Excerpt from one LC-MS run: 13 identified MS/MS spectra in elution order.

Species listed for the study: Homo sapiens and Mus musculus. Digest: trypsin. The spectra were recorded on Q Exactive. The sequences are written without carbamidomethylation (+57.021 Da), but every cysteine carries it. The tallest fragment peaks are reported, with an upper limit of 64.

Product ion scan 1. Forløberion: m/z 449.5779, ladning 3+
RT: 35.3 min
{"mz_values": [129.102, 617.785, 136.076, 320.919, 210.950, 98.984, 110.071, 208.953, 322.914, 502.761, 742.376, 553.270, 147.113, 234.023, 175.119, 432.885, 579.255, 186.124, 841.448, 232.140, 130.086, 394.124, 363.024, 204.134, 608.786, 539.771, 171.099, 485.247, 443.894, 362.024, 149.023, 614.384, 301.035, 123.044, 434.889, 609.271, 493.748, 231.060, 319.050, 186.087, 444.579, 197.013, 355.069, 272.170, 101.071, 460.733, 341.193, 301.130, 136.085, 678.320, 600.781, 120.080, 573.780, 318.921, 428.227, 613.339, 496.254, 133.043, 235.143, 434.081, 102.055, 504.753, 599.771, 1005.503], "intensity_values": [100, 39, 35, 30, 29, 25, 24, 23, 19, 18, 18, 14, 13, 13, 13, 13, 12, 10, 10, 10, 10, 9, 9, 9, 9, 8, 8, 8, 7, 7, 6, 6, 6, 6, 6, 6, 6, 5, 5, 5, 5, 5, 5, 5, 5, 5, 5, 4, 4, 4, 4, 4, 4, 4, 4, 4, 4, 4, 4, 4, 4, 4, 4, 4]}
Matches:
1) IKNAGGKVTMDGR - 0.90
Cleavages seen: 7 of 12
Fragment assignments: y11++ 553.270; y1 175.119; y5 579.255; y2 232.140; y9++ 460.733; y6 678.320; y10++ 496.254

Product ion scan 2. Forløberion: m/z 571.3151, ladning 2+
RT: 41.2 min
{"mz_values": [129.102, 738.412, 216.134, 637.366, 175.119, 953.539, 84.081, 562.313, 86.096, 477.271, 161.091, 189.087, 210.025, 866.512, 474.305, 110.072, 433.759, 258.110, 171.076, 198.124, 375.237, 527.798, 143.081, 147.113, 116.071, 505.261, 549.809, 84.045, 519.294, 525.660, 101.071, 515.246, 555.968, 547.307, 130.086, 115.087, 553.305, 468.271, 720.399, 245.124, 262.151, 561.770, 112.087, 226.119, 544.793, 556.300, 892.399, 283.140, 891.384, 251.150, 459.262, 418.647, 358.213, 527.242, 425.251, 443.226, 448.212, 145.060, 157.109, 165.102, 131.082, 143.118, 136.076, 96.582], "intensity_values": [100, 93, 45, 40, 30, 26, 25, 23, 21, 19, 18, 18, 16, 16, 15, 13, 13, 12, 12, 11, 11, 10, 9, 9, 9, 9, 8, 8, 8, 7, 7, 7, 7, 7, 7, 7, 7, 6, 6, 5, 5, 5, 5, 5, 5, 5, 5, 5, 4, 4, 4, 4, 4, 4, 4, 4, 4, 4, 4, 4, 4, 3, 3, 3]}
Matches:
1) STSKTYVISR - 0.99
Cleavages seen: 9 of 9
Fragment assignments: y6 738.412; internal SK 216.134; y5 637.366; y1 175.119; y8 953.539; immonium K-NH3 84.081; precursor-H2O++ 562.313; immonium L/I 86.096; y8++ 477.271; a2 161.091; b2 189.087; y7 866.512; y4 474.305; y7++ 433.759; b3-H2O 258.110; b2-H2O 171.076; internal SK-H2O 198.124; y3 375.237; y9++ 527.798; b5 505.261; y8-H2O++ 468.271; y6-H2O 720.399; y2-NH3 245.124; y2 262.151; immonium R-NH3 112.087; y3-NH3 358.213; y1-H2O 157.109; immonium Y 136.076

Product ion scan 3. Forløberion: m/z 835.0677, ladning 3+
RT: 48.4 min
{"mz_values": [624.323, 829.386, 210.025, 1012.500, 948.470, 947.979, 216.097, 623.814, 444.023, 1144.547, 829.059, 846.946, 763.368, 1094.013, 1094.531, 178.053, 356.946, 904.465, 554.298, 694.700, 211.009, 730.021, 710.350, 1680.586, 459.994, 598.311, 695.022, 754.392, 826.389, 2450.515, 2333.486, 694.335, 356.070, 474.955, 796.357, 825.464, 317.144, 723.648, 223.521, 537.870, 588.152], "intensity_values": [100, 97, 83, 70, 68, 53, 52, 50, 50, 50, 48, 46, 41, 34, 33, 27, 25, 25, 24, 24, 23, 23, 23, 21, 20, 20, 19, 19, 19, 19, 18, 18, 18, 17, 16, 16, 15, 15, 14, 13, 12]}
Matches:
1) SQTYESDGKNQANPSRQPGSVPR - 0.90
Cleavages seen: 7 of 22
Fragment assignments: y12-H2O++ 624.323; precursor-NH3+++ 829.386; y19++ 1012.500; y18++ 947.979; b2 216.097; y21++ 1144.547; precursor-H2O+++ 829.059; y16++ 846.946; y21+++ 763.368; y20++ 1094.013; y17++ 904.465; y14++ 754.392; b3 317.144

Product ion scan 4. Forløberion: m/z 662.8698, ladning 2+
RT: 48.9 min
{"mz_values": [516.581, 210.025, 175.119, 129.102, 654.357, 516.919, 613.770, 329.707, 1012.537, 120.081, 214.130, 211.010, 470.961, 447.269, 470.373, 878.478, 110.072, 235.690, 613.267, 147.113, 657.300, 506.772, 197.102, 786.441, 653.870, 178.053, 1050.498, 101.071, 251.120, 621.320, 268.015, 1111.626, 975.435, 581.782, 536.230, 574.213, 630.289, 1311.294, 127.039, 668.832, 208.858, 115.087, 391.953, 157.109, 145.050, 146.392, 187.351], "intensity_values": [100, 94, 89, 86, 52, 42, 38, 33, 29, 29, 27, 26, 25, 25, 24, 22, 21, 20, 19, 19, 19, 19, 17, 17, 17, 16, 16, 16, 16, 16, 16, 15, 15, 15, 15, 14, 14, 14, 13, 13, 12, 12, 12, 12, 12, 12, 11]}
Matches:
1) GRVPELPEKGSR - 0.90
Cleavages seen: 5 of 11
Fragment assignments: y1 175.119; precursor-NH3++ 654.357; y9 1012.537; b2 214.130; y4 447.269; b8 878.478; y9++ 506.772; b2-NH3 197.102; y7 786.441; precursor-H2O++ 653.870; y10 1111.626; y1-H2O 157.109

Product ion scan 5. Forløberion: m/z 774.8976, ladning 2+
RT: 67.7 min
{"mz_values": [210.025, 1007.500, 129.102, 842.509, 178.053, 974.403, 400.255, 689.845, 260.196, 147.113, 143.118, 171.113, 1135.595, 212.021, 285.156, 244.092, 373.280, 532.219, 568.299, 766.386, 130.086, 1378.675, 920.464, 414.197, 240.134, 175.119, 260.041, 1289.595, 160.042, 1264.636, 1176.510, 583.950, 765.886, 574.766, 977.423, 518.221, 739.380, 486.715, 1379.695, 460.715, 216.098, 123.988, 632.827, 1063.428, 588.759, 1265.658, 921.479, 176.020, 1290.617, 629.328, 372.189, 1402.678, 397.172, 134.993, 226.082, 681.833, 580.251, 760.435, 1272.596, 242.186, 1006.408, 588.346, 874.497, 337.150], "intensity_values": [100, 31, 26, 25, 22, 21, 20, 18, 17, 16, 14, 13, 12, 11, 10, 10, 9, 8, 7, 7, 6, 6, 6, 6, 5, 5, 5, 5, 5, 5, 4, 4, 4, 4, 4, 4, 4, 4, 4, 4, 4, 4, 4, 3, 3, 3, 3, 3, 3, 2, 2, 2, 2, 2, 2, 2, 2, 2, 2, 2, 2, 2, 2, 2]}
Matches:
1) AVNEKSCNCLLLK - 0.99
Cleavages seen: 11 of 12
Fragment assignments: y8 1007.500; y1-H2O 129.102; y11++ 689.845; y2 260.196; y1 147.113; a2 143.118; b2 171.113; y9 1135.595; b3 285.156; internal NE 244.092; y3 373.280; b9++ 532.219; y9++ 568.299; precursor-NH3++ 766.386; y1-NH3 130.086; y11 1378.675; y7 920.464; b4 414.197; b11 1289.595; y10 1264.636; b10 1176.510; precursor-H2O++ 765.886; y12++ 739.380; internal NE-CO 216.098; y10++ 632.827; b9 1063.428; b10++ 588.759; b6 629.328; internal NEK 372.189; b12 1402.678; b4-NH3 397.172; internal NE-H2O 226.082; b10-NH3++ 580.251; y6 760.435; y2-H2O 242.186

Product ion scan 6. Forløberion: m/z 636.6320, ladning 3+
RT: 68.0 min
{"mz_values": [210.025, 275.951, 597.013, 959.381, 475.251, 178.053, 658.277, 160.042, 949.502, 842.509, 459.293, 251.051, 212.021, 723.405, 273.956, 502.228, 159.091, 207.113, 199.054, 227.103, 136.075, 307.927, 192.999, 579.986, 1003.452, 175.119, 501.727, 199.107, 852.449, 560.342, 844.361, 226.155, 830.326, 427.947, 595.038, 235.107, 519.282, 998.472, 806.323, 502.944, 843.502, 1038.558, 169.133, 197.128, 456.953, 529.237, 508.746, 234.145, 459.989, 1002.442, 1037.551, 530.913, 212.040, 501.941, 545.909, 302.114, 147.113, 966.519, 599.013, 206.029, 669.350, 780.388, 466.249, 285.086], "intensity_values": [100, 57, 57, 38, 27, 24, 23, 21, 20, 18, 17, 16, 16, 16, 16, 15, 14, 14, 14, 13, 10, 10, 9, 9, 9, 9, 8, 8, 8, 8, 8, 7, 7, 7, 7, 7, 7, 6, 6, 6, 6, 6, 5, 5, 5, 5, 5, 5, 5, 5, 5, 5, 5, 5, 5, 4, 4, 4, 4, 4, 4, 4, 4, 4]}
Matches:
1) NREEEWDPEYTPKSK - 0.99
Cleavages seen: 10 of 14
Fragment assignments: b7 959.381; y8++ 475.251; b5 658.277; y8 949.502; y4 459.293; y6 723.405; immonium W 159.091; immonium Y 136.075; y7 852.449; y5 560.342; b6 844.361; b4 529.237; y2 234.145; y1 147.113; y8-H2O++ 466.249

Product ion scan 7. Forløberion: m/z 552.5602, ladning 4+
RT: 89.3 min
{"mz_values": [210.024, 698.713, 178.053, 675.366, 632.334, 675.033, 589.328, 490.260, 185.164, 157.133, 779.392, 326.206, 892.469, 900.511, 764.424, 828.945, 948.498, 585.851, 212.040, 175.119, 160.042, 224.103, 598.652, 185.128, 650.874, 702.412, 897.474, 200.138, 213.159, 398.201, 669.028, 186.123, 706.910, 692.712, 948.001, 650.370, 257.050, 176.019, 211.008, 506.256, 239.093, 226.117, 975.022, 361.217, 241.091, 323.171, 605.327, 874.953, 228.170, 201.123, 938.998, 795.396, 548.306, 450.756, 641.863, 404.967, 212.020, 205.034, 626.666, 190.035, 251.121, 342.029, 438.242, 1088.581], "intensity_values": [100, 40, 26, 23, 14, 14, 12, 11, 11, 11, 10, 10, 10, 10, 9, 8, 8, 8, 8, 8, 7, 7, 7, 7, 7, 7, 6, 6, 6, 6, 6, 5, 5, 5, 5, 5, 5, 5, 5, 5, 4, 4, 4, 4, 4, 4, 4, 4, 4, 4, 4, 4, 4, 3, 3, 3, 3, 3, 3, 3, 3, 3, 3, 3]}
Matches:
1) IAKTHEDIEAQIREIQGKK - 0.99
Cleavages seen: 10 of 18
Fragment assignments: y18+++ 698.713; y17+++ iso1 675.366; y16+++ 632.334; y17+++ 675.033; a2 157.133; y13++ 764.424; y14++ 828.945; y16++ iso1 948.498; y10++ 585.851; y15+++ 598.652; b2 185.128; y11++ iso1 650.874; y6 702.412; y15++ 897.474; b7++ 398.201; y12++ 706.910; y16++ 948.001; y11++ 650.370; y16-H2O++ 938.998; b7 795.396; internal AKTH 438.242

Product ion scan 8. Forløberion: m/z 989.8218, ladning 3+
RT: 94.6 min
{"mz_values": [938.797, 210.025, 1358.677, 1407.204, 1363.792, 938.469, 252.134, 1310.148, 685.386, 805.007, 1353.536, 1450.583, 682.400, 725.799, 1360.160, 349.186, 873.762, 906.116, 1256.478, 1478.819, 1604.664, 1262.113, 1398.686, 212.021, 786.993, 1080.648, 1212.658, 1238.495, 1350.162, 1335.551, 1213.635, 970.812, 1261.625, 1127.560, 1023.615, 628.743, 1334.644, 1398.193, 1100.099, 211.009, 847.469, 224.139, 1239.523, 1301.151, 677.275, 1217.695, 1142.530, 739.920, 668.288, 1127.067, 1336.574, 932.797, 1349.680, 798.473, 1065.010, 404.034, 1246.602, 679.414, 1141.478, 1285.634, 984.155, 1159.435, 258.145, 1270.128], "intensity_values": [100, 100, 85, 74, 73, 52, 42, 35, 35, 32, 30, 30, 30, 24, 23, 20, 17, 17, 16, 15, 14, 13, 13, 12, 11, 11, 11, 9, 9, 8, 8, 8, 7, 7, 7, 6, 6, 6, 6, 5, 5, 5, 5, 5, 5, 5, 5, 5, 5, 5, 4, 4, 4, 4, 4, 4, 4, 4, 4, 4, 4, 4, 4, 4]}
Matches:
1) GPPPPPGDENREMDDPSVGPKIPQALEK - 0.90
Cleavages seen: 12 of 27
Fragment assignments: y26+++ iso1 938.797; y25++ 1358.677; y26++ 1407.204; y13 1363.792; y26+++ 938.469; b3 252.134; y24++ 1310.148; y6 685.386; y13++ 682.400; b4 349.186; y25+++ 906.116; y14 1478.819; b15 1604.664; y26-NH3++ 1398.686; y10 1080.648; y25-NH3++ 1350.162; y27+++ 970.812; y23++ 1261.625; y20++ iso1 1127.560; y9 1023.615; y26-H2O++ 1398.193; a3 224.139; y24-H2O++ 1301.151; y14++ 739.920; y20++ 1127.067; y25-H2O++ 1349.680; y7 798.473; precursor-NH3+++ 984.155; y2-H2O 258.145

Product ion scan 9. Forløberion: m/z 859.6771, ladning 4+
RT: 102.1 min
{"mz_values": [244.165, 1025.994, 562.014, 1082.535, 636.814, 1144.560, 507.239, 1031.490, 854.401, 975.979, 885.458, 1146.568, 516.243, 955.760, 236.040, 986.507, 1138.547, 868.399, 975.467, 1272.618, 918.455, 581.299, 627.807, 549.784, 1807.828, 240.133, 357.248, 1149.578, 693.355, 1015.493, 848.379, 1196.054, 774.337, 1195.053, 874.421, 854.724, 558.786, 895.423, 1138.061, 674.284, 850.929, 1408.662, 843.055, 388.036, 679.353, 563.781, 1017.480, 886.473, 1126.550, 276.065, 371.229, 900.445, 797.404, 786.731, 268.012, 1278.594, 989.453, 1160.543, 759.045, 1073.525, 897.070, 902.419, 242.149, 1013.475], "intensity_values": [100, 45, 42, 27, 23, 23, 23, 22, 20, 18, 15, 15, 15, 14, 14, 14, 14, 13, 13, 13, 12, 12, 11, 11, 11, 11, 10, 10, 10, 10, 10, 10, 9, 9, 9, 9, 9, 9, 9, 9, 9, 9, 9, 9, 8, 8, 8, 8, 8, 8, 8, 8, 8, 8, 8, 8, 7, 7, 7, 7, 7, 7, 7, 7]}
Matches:
1) EKLKAADCDLQITNAQTKEEYTDDNALIPK - 0.90
Cleavages seen: 14 of 29
Fragment assignments: y2 244.165; y18++ 1025.994; y19++ 1082.535; b11++ 636.814; b10 1144.560; b9-H2O++ 507.239; b9 1031.490; y8 885.458; y20++ 1146.568; b9++ 516.243; y9 986.507; y17++ 975.467; b11 1272.618; y16++ 918.455; b11-H2O++ 627.807; b2-H2O 240.133; y3 357.248; y10 1149.578; b12++ 693.355; y15-NH3++ 874.421; y20-NH3++ 1138.061; b10-H2O++ 563.781; y18-NH3++ 1017.480; b10-H2O 1126.550; internal DC 276.065; b3 371.229; b16++ 900.445; b26+++ 989.453; y19-H2O++ 1073.525; internal LQ 242.149; b9-H2O 1013.475

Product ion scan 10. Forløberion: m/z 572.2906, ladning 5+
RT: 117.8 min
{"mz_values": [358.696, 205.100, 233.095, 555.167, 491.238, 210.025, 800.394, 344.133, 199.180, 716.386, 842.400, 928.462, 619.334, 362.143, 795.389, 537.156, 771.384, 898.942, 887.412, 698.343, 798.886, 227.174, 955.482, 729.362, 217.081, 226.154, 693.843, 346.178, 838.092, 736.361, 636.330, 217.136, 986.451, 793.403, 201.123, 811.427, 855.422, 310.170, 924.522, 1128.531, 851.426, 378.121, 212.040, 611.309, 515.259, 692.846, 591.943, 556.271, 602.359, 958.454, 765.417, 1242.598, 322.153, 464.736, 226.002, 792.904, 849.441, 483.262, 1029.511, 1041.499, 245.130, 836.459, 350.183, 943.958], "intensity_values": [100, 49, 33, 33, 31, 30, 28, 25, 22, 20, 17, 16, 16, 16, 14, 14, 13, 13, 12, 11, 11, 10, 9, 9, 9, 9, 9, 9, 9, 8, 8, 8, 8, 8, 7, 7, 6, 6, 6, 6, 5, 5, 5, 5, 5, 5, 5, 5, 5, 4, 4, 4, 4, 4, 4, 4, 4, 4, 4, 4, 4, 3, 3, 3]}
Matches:
1) TMIISPERLDPFADGGKTPDPKMNAR - 0.99
Cleavages seen: 13 of 25
Fragment assignments: y6++ 358.696; a2 205.100; b2 233.095; y4 491.238; y22+++ 800.394; internal II-CO 199.180; y6 716.386; b16-NH3++ 842.400; y8 928.462; y5 619.334; y21+++ 771.384; internal II 227.174; y14++ 729.362; internal PK 226.154; y13++ 693.843; b3 346.178; y23+++ 838.092; y12++ 636.330; internal MI-CO 217.136; internal IS 201.123; y5++ 310.170; y16++ 851.426; internal PERLD 611.309; y9++ 515.259; y8++ 464.736; y9 1029.511; internal MI 245.130; y6-NH3++ 350.183

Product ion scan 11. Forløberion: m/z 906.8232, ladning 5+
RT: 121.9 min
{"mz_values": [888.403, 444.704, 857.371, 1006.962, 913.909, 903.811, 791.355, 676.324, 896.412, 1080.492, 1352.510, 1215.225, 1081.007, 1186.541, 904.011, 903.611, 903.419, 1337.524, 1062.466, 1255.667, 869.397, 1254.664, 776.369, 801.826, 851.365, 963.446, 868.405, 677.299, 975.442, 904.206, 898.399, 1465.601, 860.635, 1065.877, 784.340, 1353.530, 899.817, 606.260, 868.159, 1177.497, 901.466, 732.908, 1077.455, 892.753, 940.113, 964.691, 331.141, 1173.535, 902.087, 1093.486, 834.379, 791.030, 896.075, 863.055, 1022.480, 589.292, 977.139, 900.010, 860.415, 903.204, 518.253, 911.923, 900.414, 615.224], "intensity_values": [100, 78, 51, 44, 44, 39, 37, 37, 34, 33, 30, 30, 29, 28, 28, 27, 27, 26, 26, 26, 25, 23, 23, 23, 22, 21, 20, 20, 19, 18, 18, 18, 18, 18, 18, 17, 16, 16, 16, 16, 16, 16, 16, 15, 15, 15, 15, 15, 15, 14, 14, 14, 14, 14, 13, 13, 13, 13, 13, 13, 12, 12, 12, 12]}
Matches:
1) (pyro)-QQTQHAVEGDCDIHVLKQDGQFSVLFTKCDSSPDSAEDVR - 0.90
Cleavages seen: 24 of 39
Fragment assignments: y8 888.403; y8++ 444.704; y15++ 857.371; y18++ 1006.962; y16++ 913.909; precursor-NH3^5 iso2 903.811; y7 791.355; y6 676.324; y19++ 1080.492; b12 1352.510; precursor-NH3^5 iso3 904.011; precursor-NH3^5 iso1 903.611; precursor-NH3^5 903.419; y12 1337.524; y10 1062.466; b7 776.369; b14++ 801.826; b15++ 851.365; y17++ 963.446; b6 677.299; y9 975.442; b13 1465.601; b5 606.260; y11 1177.497; b10 1077.455; b24+++ 902.087; b19++ 1093.486; b21+++ 791.030; b27+++ 1022.480; y5 589.292; precursor-H2O^5 903.204; y4 518.253; internal PDSAED 615.224

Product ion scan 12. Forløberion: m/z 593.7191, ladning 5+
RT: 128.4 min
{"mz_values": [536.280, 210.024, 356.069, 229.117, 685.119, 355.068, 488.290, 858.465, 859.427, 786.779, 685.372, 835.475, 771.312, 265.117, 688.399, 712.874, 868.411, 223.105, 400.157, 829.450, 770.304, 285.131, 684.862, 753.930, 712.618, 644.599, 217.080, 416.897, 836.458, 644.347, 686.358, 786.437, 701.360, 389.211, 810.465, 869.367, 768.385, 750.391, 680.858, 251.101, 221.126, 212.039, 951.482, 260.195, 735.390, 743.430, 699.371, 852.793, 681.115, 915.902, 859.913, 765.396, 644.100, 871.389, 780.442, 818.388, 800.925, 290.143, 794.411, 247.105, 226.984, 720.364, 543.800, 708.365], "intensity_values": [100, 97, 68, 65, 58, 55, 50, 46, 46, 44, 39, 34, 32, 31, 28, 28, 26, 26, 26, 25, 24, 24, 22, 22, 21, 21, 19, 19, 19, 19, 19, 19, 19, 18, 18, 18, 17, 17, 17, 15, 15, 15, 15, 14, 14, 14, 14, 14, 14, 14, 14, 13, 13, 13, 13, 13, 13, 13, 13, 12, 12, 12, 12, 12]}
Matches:
1) VEYSEEELKTHISKGTLGKFTVPMLK - 0.90
Cleavages seen: 11 of 25
Fragment assignments: b2 229.117; y4 488.290; y23+++ 858.465; y21+++ iso1 786.779; y7 835.475; y6 688.399; y22+++ 829.450; y14++ 753.930; y21+++ 786.437; y15++ 810.465; y2 260.195; y20+++ 743.430
Likely interfering peptide: FHDPDSAVVAQHLTNTVFVDR (4+, m/z 592.80): b2 285.131; y2 290.143; y3 389.211; b3 400.157; y4 536.280; b7 770.304; b8 869.367; y8 951.482

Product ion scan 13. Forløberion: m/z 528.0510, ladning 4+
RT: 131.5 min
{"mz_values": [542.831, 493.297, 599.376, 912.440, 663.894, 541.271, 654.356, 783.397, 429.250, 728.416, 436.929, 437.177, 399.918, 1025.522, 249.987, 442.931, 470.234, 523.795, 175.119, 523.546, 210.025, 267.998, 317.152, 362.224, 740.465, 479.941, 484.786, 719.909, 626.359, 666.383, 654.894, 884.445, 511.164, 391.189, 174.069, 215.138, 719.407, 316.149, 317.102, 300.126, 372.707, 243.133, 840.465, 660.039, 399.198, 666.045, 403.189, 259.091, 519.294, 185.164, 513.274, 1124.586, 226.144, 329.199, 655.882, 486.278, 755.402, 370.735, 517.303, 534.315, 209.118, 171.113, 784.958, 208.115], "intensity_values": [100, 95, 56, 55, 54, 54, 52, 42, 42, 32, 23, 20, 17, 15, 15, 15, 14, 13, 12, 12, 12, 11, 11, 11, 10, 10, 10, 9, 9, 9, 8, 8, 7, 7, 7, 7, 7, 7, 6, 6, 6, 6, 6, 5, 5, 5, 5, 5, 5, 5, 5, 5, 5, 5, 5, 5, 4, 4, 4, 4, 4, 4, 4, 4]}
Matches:
1) (ac)-AERAALEELVKLQGERVR - 0.99
Cleavages seen: 12 of 17
Fragment assignments: y9++ 542.831; y8++ 493.297; y10++ 599.376; b8 912.440; y11++ 663.894; b5 541.271; b6 654.356; b7 783.397; y7++ 429.250; y12++ 728.416; y10+++ 399.918; b9 1025.522; y11+++ 442.931; b4 470.234; precursor-NH3++++ 523.795; y1 175.119; precursor-H2O++++ 523.546; y9+++ 362.224; y8-NH3++ 484.786; y12-NH3++ 719.909; a6 626.359; y17+++ iso1 666.383; y11-H2O++ 654.894; a8 884.445; internal LE-CO 215.138; y12-H2O++ 719.407; y6++ 372.707; internal LE 243.133; b3 399.198; y17+++ 666.045; internal EE 259.091; a5 513.274; b10 1124.586; y8+++ 329.199; a7 755.402; y9-NH3++ 534.315; y13++ 784.958